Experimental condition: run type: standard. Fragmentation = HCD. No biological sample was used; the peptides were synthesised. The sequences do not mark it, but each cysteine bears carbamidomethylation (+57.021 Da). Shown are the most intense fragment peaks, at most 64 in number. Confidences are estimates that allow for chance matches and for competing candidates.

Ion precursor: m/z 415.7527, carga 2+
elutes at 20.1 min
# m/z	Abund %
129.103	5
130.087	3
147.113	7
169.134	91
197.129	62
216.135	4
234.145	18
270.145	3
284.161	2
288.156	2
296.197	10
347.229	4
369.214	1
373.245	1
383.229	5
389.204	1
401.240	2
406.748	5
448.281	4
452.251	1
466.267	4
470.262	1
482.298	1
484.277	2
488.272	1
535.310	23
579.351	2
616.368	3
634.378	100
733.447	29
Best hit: PVVSTISK
Posterior probability: 99%
Theoretical neutral mass: 829.4909 Da
Error: -0.1 ppm
Matched intensity: 98%
Cleavages seen: 7 of 7
Residues whose order the peaks leave open: none
Explained peaks: {"129.10": "y1-H2O", "130.09": "y1-NH3", "147.11": "y1", "169.13": "a2", "197.13": "b2", "216.14": "y2-H2O", "234.15": "y2", "270.15": "int(VST-H2O)", "288.16": "int(VST)", "296.20": "b3", "347.23": "y3", "383.23": "b4", "389.20": "int(STIS)", "401.24": "int(VSTI)", "406.75": "precursor-H2O(2+)", "448.28": "y4", "466.27": "b5-H2O", "484.28": "b5", "535.31": "y5", "579.35": "b6-H2O", "616.37": "y6-H2O", "634.38": "y6", "733.45": "y7"}